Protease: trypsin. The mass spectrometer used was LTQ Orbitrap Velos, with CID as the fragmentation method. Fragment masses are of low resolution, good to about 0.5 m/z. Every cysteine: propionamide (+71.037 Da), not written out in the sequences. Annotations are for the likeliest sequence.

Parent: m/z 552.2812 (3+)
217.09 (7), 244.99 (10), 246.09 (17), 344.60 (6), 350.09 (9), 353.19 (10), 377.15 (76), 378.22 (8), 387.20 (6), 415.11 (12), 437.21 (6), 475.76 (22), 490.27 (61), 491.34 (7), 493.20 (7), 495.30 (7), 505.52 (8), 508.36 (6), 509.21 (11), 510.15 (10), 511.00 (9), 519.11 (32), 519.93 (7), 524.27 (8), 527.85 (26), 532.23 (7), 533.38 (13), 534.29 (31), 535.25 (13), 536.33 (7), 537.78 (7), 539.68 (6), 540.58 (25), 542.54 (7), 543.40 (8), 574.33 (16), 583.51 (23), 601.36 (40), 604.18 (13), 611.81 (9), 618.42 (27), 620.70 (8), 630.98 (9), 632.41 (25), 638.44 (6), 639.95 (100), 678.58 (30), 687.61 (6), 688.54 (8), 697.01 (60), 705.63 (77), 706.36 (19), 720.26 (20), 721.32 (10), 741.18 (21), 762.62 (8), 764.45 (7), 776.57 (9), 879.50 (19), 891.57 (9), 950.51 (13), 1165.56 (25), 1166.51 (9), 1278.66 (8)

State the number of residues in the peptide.
15 residues in total.

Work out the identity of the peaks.
217.09 = a_2 | 246.09 = y_2 | 353.19 = y_6++ | 377.15 = y_3 | 378.22 = y_3 isotope | 387.20 = a_4 | 415.11 = b_4 | 437.21 = y_8-H2O++ | 475.76 = b_9++ | 490.27 = y_4 | 491.34 = y_4 isotope | 519.11 = b_10++ | 527.85 = y_9++ | 574.33 = b_11-H2O++ | 583.51 = b_11++ | 601.36 = b_6 | 611.81 = y_11-H2O++ | 618.42 = y_5 | 620.70 = y_11++ | 630.98 = b_12-H2O++ | 639.95 = b_12++ | 705.63 = b_13++ | 706.36 = y_13++ | 741.18 = b_14++ | 762.62 = y_14-H2O++ | 764.45 = b_7 | 776.57 = y_7 | 879.50 = b_8 | 891.57 = y_8 | 950.51 = b_9 | 1165.56 = b_11 | 1166.51 = b_11 isotope | 1278.66 = b_12

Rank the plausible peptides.
IMGLSVYDASQLMAR (confidence 99%)

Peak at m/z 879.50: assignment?
For m/z 879.50, the assignment is b_8: the first 8 residues (IMGLSVYD), charge 1+.

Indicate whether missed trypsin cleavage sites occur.
Missed cleavages: none.

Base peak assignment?
The ion at m/z 639.95 is b_12++, corresponding to the first 12 residues (IMGLSVYDASQL), charge 2+.

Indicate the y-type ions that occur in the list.
y2, y3, y4, y5, y6, y7, y8, y9, y11 and y13.